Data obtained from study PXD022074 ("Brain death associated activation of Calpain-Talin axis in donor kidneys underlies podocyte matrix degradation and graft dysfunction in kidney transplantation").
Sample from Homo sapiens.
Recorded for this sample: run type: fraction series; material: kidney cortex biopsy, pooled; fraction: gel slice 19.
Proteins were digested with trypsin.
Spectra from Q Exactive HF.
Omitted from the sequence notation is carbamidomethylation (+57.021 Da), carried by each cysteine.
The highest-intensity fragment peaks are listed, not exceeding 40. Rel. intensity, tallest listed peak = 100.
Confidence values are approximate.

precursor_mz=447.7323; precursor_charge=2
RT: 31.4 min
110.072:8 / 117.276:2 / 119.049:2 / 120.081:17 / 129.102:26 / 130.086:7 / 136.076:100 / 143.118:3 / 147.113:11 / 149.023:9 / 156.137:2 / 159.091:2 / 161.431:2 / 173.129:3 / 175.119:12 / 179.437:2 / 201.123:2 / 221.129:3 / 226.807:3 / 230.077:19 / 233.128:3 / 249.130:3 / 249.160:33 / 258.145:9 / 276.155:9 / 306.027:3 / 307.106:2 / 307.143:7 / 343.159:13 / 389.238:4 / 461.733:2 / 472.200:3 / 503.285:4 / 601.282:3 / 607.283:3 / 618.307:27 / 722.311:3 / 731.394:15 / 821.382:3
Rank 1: YIDNLEK, probability 99%
PTMs: none
Elemental formula: C40H63N9O14
Theoretical neutral mass: 893.4494 Da
Precursor error: +0.7 ppm
Explained intensity: 73%
Cleavages seen: 6 of 6
Order not shown by the fragments: none
Assigned peaks:
136.08 → immonium Y
249.16 → a2
618.31 → y5
129.10 → y1-H2O
230.08 → internal DN
731.39 → y6
343.16 → internal IDN
147.11 → y1
258.15 → y2-H2O
276.16 → y2
130.09 → y1-NH3
503.29 → y4
389.24 → y3
472.20 → internal DNLE
601.28 → y5-NH3